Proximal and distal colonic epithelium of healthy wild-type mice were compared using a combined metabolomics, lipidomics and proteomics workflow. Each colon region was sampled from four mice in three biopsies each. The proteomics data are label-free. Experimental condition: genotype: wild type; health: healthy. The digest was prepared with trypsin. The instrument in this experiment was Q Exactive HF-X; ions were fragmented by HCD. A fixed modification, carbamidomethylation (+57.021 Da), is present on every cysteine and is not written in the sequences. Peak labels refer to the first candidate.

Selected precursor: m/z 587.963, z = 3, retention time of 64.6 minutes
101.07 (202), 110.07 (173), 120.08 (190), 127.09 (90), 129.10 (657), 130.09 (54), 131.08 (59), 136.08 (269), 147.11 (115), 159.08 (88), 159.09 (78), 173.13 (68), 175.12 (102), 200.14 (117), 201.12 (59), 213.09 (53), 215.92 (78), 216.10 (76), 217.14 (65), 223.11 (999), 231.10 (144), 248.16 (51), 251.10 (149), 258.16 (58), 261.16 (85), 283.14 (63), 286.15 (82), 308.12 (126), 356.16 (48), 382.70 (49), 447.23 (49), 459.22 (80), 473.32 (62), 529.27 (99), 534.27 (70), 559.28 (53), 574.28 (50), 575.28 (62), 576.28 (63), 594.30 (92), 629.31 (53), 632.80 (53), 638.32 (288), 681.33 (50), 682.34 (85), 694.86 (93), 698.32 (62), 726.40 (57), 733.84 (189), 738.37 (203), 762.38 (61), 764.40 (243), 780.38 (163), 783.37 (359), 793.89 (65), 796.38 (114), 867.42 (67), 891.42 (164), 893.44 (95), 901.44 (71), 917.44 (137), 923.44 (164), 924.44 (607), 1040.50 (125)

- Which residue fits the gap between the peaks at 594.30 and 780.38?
  Measured gap 186.08 versus residue mass 186.08: a match to tryptophan (W).

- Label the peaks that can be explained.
  175.12  y(1) +R
594.30  y(4) +YQQ
780.38  y(5) +W
917.44  y(6) +H
459.22  y(6)^2+
559.28  y(8)^2+ +SI
638.32  y(10)^2+ +GT
694.86  y(11)^2+ +I
738.37  y(12)^2+ +S
159.08  b(2) +AS
629.31  y(10)-H2O^2+
793.89  y(13)-NH3^2+
356.16  b(4)-H2O
576.28  b(11)-NH3^2+
131.08  a(2)
101.07  Q immonium
110.07  H immonium
136.08  Y immonium
159.09  W immonium

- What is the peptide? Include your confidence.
  ASQSIGTSIHWYQQR
Conf.: 99%
Likely interfering peptide: SYGANFSWNK (2+), giving y(1) 147.11, b(2) 251.10, y(2) 261.16, b(3) 308.12, y(3) 447.23, y(4) 534.27, y(5) 681.33, y(8) 923.44